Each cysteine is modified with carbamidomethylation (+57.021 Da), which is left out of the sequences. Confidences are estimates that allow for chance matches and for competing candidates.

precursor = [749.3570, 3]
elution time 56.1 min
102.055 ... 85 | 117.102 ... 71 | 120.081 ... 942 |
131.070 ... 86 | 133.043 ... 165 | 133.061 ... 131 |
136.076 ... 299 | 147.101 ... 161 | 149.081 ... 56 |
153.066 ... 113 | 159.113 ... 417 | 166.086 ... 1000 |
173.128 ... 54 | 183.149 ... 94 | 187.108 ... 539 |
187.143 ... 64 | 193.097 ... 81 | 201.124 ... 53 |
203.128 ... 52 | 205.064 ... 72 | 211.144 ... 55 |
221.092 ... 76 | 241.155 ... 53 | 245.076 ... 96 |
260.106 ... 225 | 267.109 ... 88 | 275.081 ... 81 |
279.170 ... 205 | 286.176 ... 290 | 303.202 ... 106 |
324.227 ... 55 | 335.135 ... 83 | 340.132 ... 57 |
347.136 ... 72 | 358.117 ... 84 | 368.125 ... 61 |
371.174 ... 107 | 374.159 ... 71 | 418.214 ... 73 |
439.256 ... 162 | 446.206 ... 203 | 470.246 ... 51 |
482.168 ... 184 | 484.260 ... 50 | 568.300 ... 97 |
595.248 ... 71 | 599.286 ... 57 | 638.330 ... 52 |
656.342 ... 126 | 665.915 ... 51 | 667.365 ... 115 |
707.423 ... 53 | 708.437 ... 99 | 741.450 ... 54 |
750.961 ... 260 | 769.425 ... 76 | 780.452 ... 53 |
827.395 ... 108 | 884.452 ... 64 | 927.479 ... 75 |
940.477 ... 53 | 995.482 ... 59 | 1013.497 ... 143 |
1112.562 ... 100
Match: SVVCPILDEVIM(+15.99)GYNCTIF
Certainty: 99%
Monoisotopic mass: 2245.0469 Da | Intensity explained: 74% | Bonds covered: 10 of 18 | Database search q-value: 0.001 | Source protein: Kinesin-like protein KIF11 (KIF11, P52732) | Species: Homo sapiens | Specificity: one end was not made by the enzyme
Fragment ions: 102.055 is imm. E, 120.081 is imm. F, 133.043 is imm. C(cam), 136.076 is imm. Y, 159.113 is a2, 166.086 is y1, 183.149 is internal-PI-CO, 187.108 is b2, 193.097 is internal-GY-CO, 205.064 is internal-M(+15.99)G, 211.144 is internal-PI, 221.092 is internal-GY, 245.076 is internal-DE, 260.106 is internal-VC, 275.081 is internal-NC, 279.170 is y2, 286.176 is b3, 324.227 is internal-PIL, 335.135 is internal-GYN, 368.125 is internal-M(+15.99)GY, 371.174 is internal-CPI, 418.214 is a4, 439.256 is internal-PILD, 446.206 is b4, 470.246 is internal-VCPI, 482.168 is internal-M(+15.99)GYN, 484.260 is internal-CPIL, 568.300 is internal-PILDE, 638.330 is b6-H2O, 656.342 is b6, 667.365 is internal-PILDEV, 769.425 is b7, 884.452 is b8, 995.482 is b9-H2O, 1013.497 is b9, 1112.562 is b10

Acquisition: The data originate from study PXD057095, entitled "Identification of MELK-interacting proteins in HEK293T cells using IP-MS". Sample source (organism): Homo sapiens. Conditions of this sample: strain: HEK293T; material: cell lysate; extract: anti-FLAG immunoprecipitate, 3×FLAG peptide eluate; time: 48 h after transfection. Proteins were digested with trypsin. Run on Q Exactive HF, fragmented with HCD.